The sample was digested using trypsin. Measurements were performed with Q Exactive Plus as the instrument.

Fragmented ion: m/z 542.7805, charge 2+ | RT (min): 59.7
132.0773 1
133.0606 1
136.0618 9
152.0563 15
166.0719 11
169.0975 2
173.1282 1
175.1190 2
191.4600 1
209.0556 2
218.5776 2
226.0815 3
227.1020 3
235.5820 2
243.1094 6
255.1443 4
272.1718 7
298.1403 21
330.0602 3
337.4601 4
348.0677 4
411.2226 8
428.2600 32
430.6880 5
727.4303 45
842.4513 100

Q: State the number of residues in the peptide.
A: 9 amino acid residues.

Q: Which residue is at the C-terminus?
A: R (arginine).

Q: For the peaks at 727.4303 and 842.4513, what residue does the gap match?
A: The step is 115.0210; aspartate (D) has residue mass 115.0269 and matches it.

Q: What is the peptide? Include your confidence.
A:
- NQDWLGVPR: high

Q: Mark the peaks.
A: y7+ at 842.4513, y6+ at 727.4303, y4+ at 428.2600, y2+ at 272.1718, b2+ at 243.1094, y2-NH3+ at 255.1443, b2-NH3+ at 226.0815, y1+ at 175.1190

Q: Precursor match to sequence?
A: The calculated m/z equals 542.7803; accordingly, the error equals +0.3 ppm.